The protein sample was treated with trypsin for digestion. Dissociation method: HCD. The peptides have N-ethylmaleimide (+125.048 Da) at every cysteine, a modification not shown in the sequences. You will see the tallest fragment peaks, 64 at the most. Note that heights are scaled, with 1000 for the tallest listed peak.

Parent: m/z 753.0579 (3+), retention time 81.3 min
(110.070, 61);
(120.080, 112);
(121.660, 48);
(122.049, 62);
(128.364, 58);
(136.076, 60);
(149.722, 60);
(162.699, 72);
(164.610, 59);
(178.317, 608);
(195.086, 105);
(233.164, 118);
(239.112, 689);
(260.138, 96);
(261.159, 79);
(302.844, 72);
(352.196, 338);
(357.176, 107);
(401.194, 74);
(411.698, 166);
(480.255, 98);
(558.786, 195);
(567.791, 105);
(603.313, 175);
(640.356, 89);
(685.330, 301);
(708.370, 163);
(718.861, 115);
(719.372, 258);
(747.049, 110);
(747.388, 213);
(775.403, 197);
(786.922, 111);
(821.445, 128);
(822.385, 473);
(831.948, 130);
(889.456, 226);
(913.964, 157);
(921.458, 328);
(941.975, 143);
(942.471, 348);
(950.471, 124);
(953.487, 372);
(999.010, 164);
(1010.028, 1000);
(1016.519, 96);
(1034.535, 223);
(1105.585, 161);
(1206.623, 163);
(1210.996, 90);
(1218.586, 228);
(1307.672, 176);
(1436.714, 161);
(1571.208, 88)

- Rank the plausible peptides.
  THLQDLIETTALVHYEAFR (prob. 99%)

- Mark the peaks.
  * 1010.03 = y17++
* 239.11 = b2
* 822.39 = y6
* 953.49 = y16++
* 352.20 = b3
* 921.46 = y7
* 685.33 = y5
* 719.37 = y18+++
* 889.46 = y15++
* 1034.54 = y8
* 747.39 = p-NH3+++
* 775.40 = y13++
* 1307.67 = y11
* 603.31 = b11-H2O++
* 411.70 = y6++
* 708.37 = b6
* 1206.62 = y10
* 1105.59 = y9
* 1436.71 = y12
* 831.95 = y14++
* 821.45 = b7
* 718.86 = y12++
* 120.08 = immonium F
* 786.92 = b14++
* 747.05 = p-H2O+++
* 357.18 = LQD internal
* 567.79 = b10-H2O++
* 480.26 = b4
* 1016.52 = y8-H2O
* 110.07 = immonium H
* 136.08 = immonium Y